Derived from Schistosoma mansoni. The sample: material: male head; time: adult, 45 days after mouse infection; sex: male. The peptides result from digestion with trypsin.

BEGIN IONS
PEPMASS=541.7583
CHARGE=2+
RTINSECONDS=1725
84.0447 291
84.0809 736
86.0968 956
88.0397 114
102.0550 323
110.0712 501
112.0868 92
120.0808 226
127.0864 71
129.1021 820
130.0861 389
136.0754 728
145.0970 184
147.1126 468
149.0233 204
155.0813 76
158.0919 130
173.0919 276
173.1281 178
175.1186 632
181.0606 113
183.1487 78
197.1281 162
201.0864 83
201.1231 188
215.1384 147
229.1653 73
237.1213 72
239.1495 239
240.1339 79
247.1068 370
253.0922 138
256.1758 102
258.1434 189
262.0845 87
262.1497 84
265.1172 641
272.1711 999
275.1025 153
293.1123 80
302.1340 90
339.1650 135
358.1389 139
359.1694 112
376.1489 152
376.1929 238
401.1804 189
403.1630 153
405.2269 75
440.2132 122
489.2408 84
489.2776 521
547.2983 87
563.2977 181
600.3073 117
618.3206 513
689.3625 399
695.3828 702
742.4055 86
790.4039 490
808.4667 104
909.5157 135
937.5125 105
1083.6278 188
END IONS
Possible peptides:
  EYTAEINSR | confident, 99%
Modifications: none | Formula: C45H71N13O18 | Monoisotopic mass: 1081.5040 Da | Share of listed intensity explained: 41% | Protein's organism: Schistosoma mansoni | Precursor neutral mass: 1081.502 Da | Stretches of unproven order: E1-Y2
Annotation: 175.1186 -> y1 | 262.1497 -> y2 | 376.1929 -> y3 | 489.2776 -> y4 | 618.3206 -> y5 | 689.3625 -> y6 | 790.4039 -> y7 | 293.1123 -> b2 | 158.0919 -> y1-NH3 | 359.1694 -> y3-NH3 | 600.3073 -> y5-H2O | 275.1025 -> b2-H2O | 376.1489 -> b3-H2O | 102.0550 -> a1 | 265.1172 -> a2 | 302.1340 -> internal-TAE | 84.0447 -> immonium E-H2O | 86.0968 -> immonium L/I | 112.0868 -> immonium R-NH3 | 136.0754 -> immonium Y